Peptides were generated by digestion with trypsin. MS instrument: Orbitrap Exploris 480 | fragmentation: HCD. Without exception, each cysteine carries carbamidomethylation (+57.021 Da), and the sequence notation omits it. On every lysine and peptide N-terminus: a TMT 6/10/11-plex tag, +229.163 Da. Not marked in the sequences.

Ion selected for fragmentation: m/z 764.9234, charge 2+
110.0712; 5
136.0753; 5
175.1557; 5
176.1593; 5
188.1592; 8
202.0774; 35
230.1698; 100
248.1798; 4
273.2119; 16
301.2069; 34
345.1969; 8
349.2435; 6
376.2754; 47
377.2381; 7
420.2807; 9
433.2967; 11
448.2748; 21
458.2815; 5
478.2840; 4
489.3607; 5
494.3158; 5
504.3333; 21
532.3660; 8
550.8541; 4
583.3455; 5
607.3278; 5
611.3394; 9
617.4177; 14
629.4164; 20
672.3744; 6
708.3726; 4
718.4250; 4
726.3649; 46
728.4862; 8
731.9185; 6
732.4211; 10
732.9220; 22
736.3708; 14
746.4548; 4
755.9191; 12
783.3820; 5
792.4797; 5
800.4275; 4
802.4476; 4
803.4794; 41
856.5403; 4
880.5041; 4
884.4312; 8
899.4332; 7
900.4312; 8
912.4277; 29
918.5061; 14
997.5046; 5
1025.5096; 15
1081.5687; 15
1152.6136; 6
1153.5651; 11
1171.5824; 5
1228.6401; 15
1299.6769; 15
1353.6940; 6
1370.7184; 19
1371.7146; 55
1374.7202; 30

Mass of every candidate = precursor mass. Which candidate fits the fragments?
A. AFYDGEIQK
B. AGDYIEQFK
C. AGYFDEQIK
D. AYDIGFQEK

Answer: A, AFYDGEIQK. Series b and y, matched ions: 16 for A, 4 for B, 9 for C and 4 for D.

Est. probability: 99%
Fragment matches: {"Imm-Y": 136.0753, "cleaved tag": 230.1698, "a1": 273.2119, "b1": 301.2069, "y1": 376.2754, "a2": 420.2807, "b2": 448.2748, "y2": 504.3333, "a3": 583.3455, "b3": 611.3394, "y3": 617.4177, "b4": 726.3649, "y4": 746.4548, "parent-18^2": 755.9191, "b5": 783.3820, "y5": 803.4794, "a6": 884.4312, "b6": 912.4277, "y6": 918.5061, "b7": 1025.5096, "y7": 1081.5687, "b8": 1153.5651, "y8": 1228.6401}
Probably mixed in: DIVDGAPAAIK/2 at m/z 764.46, with b2 458.2815, y2 489.3607, b4 672.3744, y5 728.4862, b6 800.4275, y7 856.5403